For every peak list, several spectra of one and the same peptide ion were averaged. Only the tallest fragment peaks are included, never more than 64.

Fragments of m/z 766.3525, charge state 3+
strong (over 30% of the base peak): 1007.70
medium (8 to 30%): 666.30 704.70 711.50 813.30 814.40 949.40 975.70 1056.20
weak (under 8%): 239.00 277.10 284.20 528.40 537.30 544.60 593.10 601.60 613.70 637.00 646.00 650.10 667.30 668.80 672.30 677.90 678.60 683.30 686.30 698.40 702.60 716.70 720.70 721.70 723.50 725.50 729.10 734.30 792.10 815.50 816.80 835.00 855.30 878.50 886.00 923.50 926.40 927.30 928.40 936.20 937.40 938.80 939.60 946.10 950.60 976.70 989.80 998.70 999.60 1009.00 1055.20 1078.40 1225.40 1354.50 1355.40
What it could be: {"WPPFTSHLEM[+15.9949]ELFEDTSSK": 0.99}
PTMs: oxidation on M10
Formula: C104H149N23O34S
Calculated mass: 2296.0358 Da
Protein match: Probable acid phosphatase SPBC4.06 (SPBC4.06, Q9USS6)
Protein's organism: Schizosaccharomyces pombe
Annotated peaks: 284.20 -> b2 | 537.30 -> y5 | 666.30 -> y6 or y11^2 | 686.30 -> b11^2 | 704.70 -> y18^3 | 813.30 -> y7 | 814.40 -> y7 isotope | 835.00 -> y14^2 | 926.40 -> y8 | 949.40 -> b8-NH3 | 950.60 -> b8-NH3 isotope | 1007.70 -> y17^2 | 1056.20 -> y18^2

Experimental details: Sample: Schizosaccharomyces pombe. Fragmentation was carried out by CID. Fragments were measured at unit resolution, so match them within 0.5 m/z.